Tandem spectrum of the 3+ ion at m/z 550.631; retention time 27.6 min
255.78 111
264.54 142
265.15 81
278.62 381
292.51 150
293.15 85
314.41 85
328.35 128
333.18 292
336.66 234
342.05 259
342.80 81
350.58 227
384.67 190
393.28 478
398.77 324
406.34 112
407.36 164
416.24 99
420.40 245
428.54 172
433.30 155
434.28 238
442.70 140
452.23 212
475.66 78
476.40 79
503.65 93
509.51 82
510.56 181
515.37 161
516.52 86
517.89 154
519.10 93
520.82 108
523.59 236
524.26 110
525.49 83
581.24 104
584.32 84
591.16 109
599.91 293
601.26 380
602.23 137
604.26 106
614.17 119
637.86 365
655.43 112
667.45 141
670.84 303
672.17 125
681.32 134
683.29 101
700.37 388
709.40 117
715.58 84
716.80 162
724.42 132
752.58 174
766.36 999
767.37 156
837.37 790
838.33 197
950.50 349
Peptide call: RC(cam)VK(cam)VLAGQEYAAK
Estimated confidence: 65%
Other contenders: (cam)-RC(cam)VKVLAGQEYAAK - 20%
Localization is not certain.
Matched peaks (first sequence): y4 (452.23) | y5 (581.24) | y6 (709.40) | y7 (766.36) | y8 (837.37) | y9 (950.50) | y9++ (475.66) | y12++ (667.45) | b3 (416.24) | b4 (601.26) | b5 (700.37) | b6++ (407.36) | b7++ (442.70) | b10++ (599.91) | b11++ (681.32) | b12++ (716.80) | b13++ (752.58) | b4-NH3 (584.32) | b4 M+1 (602.23) | y7 M+1 (767.37) | y8 M+1 (838.33)

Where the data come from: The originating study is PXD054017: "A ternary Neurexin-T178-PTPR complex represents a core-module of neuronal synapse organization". The study covers Mus musculus and Rattus norvegicus. The sample: material: brain membrane fraction; treatment: affinity purification with anti-GBRA1; method: Orbitrap Elite, CID top10. Peptides were produced with trypsin as the protease. Fragments were measured at unit resolution, so match them within 0.5 m/z.